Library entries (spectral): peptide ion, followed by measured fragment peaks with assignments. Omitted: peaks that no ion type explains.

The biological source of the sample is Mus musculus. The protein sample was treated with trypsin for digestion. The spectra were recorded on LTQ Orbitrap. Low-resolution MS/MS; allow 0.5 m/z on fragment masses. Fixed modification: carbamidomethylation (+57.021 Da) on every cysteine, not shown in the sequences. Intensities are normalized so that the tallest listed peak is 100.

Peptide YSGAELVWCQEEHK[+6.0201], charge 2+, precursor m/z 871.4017
593.3 7 a6
603.4 14 b6-H2O
621.4 5 b6
659.3 5 y5-NH3
692.4 5 a7
702.4 16 b7-H2O
720.2 22 b7
746.2 10 y12 2+
789.9 8 y13 2+
836.4 16 y6
837.6 11 y6 iso1
862.3 15 precursor-H2O 2+
906.3 6 b8
1022.5 100 y7
1023.3 14 y7 iso1
1121.5 45 y8
1122.5 10 y8 iso1
1234.6 21 y9
1306.5 5 b11-NH3
1589.7 6 b13
Est. probability: 0.99

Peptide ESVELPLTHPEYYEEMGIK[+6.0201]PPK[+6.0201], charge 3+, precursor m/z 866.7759
347.3 3 y3
427.2 5 b4-H2O
428.4 1 b4-H2O iso1
540.2 5 b5-H2O
541.3 1 b5-H2O iso1
681.2 4 y17 3+
718.8 9 y18 3+
795.1 7 y20 3+
797.0 4 y13 2+
915.9 3 y15 2+
972.7 3 y16 2+
1021.0 100 y17 2+
1077.6 14 y18 2+
1142.3 16 y19 2+
1191.9 5 y20 2+
Est. probability: 0.99

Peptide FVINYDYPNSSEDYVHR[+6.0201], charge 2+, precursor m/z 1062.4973
417.2 5 y3
580.3 11 y4
581.3 4 y4 iso1
620.1 4 b5-NH3
637.3 4 b5
686.7 5 y11 2+
695.2 9 y5
735.2 5 b6-NH3
752.1 10 b6
753.2 4 b6 iso1
824.3 5 y6
825.9 7 y13 2+
883.0 16 y14 2+
898.2 9 b7-NH3
899.2 6 b7-NH3 iso1
911.4 6 y7
915.2 10 b7
916.3 5 b7 iso1
939.5 19 y15 2+
998.2 4 y8
1112.5 6 y9
1209.4 100 y10
1210.4 44 y10 iso1
1355.4 4 y11-NH3
1372.4 49 y11
1373.5 36 y11 iso1
1487.5 17 y12
1488.5 17 y12 iso1
1544.4 4 b13
1764.6 4 y14
1765.5 3 y14 iso1
Est. probability: 0.99